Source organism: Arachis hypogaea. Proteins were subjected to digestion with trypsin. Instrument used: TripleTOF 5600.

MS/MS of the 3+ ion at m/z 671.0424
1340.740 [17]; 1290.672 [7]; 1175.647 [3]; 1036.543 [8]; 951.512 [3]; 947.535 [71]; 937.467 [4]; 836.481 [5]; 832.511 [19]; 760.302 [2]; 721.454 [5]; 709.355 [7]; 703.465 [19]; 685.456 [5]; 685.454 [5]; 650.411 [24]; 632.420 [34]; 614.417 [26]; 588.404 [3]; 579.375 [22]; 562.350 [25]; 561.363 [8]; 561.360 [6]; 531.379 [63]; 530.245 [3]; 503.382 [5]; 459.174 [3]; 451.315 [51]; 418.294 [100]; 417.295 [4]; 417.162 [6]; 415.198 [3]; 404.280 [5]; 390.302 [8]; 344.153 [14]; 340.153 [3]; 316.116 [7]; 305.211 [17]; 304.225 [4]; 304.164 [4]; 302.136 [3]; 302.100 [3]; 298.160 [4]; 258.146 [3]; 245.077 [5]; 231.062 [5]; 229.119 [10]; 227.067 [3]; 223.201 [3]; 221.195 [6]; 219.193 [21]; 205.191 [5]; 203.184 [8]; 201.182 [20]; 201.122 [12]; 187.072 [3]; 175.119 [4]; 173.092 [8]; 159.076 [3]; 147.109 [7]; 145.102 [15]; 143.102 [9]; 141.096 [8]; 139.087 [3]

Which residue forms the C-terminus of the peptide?
Lysine, K.

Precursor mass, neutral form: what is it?
Result 2010.105 Da; calc: (m/z − 1.00728) × 3.

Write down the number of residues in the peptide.
13 residues in total.

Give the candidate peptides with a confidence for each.
1) (itraq8)-LITAEDLDDAAQK(itraq8) (99%)

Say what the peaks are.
[(159.076, "internal DA-CO"), (173.092, "internal TA"), (187.072, "internal DA"), (201.122, "internal DL-CO"), (227.067, "internal ED-H2O"), (229.119, "internal DL"), (231.062, "internal DD"), (245.077, "internal ED"), (302.100, "internal DDA"), (302.136, "internal TAE"), (305.211, "intact tag"), (316.116, "internal AED"), (390.302, "a1"), (417.162, "internal TAED"), (418.294, "b1"), (451.315, "y1"), (459.174, "internal DLDD"), (503.382, "a2"), (531.379, "b2"), (561.363, "y2-H2O"), (562.350, "y2-NH3"), (579.375, "y2"), (614.417, "b3-H2O"), (632.420, "b3"), (650.411, "y3"), (685.454, "b4-H2O"), (703.465, "b4"), (721.454, "y4"), (832.511, "b5"), (836.481, "y5"), (947.535, "b6"), (951.512, "y6"), (1175.647, "b8"), (1290.672, "b9")]

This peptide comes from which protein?
Succinate--CoA ligase [ADP-forming] subunit beta, mitochondrial (Ahy_A02g009260, A0A445EGP6), residues 403 to 415; it is shared, with other genes numbering 1.

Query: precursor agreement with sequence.
The m/z should be 671.0438 in theory, so the error is -2.0 ppm.